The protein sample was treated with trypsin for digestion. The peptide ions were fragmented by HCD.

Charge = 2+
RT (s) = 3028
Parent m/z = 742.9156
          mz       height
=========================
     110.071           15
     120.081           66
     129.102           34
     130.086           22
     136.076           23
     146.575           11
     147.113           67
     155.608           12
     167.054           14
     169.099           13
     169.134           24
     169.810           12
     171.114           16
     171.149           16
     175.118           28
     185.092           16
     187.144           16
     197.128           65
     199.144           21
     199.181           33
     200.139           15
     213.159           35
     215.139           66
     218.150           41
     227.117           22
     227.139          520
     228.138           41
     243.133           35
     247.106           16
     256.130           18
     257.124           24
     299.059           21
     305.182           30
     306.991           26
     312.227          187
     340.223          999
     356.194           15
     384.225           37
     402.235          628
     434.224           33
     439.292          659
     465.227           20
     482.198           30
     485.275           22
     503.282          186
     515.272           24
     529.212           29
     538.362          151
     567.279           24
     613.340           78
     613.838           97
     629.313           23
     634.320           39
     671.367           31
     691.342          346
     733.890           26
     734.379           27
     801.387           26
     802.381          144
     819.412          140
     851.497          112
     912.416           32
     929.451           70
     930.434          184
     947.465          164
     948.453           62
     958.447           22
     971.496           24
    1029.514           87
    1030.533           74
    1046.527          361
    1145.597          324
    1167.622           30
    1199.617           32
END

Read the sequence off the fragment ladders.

In neutral form, the 2+ precursor at m/z 742.9156 has a mass of 1483.817 Da.

Starting from water plus a proton (19.018), the y series reads from the C-terminus:
y1 147.113: +128.095 = K
y2 218.150: +71.037 = A
y3 305.182: +87.032 = S
y4 402.235: +97.053 = P
y5 503.282: +101.047 = T
y6 634.320: +131.038 = M
y7 691.342: +57.022 = G
y8 819.412: +128.070 = Q
y9 947.465: +128.053 = Q
y10 1046.527: +99.062 = V
y11 1145.597: +99.070 = V
The last y ion falls 339.23 short of MH+, which corresponds to an unassigned stretch

Reading the b ions from the N-terminus, with a proton (1.007) as the start:
b ion 227.139: +226.132 = an unassigned stretch
b ion 340.223: +113.084 = L/I
b ion 439.292: +99.069 = V
b ion 538.362: +99.070 = V
b ion 851.497: +313.135 = an unassigned stretch

Combined: [226.132]LVVQQGMTPSAK. These steps give only the mass of each gap. L = Leu or Ile.

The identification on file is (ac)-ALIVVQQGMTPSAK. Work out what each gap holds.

226.132 = (ac)-AL (calculated 226.132)
Calculated mass 1483.807 Da; observed 1483.817 Da.

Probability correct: 99%
Identified fragments: [(147.113, "y(1)"), (218.150, "y(2)"), (305.182, "y(3)"), (402.235, "y(4)"), (503.282, "y(5)"), (634.320, "y(6)"), (691.342, "y(7)"), (819.412, "y(8)"), (947.465, "y(9)"), (1046.527, "y(10)"), (1145.597, "y(11)"), (227.139, "b(2)"), (340.223, "b(3)"), (439.292, "b(4)"), (538.362, "b(5)"), (851.497, "b(8)"), (129.102, "y(1)-H2O"), (130.086, "y(1)-NH3"), (200.139, "y(2)-H2O"), (384.225, "y(4)-H2O"), (485.275, "y(5)-H2O"), (801.387, "y(8)-H2O"), (802.381, "y(8)-NH3"), (929.451, "y(9)-H2O"), (930.434, "y(9)-NH3"), (465.227, "y(9)-H2O^2"), (1029.514, "y(10)-NH3"), (199.144, "a(2)"), (312.227, "a(3)"), (185.092, "PS internal"), (213.159, "IV internal"), (256.130, "PSA internal"), (257.124, "QQ internal"), (356.194, "VQQ internal")]